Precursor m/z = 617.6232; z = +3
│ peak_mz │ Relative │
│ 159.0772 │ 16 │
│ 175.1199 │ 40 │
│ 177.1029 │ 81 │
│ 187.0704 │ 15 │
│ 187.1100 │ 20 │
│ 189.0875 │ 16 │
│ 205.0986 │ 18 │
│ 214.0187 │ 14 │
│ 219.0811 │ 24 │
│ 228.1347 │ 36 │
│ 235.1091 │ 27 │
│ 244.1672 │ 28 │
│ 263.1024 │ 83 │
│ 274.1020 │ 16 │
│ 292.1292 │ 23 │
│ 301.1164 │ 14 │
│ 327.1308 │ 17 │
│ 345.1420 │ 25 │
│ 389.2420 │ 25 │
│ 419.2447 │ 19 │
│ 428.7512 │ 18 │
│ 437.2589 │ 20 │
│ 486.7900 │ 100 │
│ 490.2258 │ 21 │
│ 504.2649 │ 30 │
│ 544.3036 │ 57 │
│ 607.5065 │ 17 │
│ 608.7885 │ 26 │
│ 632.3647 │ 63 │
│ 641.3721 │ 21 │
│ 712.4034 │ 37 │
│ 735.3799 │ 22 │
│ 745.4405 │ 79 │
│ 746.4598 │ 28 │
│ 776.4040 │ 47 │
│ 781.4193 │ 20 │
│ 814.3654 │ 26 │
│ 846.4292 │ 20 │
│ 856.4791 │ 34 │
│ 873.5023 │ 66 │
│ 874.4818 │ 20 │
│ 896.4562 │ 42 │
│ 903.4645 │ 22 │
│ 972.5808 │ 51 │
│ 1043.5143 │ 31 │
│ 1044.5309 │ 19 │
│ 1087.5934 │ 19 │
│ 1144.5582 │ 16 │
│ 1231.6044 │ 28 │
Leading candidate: GFSEGAASTFDYSLKDR
Match confidence: firm
Modified residues: none
Monoisotopic mass: 1849.8483 Da
Precursor error: -0.3 ppm
Share of listed intensity explained: 19%
Backbone bonds with an ion: 8 of 16
Source protein: Intermembrane lipid transfer protein VPS13C (Vps13c, Q8BX70)
Organism: Mus musculus
Assignments: {"y1": 175.1199, "a2": 177.1029, "b2": 205.0986, "b3": 292.1292, "y6": 781.4193, "y7": 896.4562, "y8": 1043.5143, "y9": 1144.5582, "y10": 1231.6044}
Probable second peptide in the scan: FDVQLKDLEK/2 at m/z 617.84, with b2 263.1024, y3 389.2420, y4 504.2649, y5 632.3647, y7 873.5023, y8 972.5808

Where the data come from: Biological source: Mus musculus. The protease here was trypsin. The mass spectrometer used was Orbitrap Exploris 480, with HCD as the fragmentation method.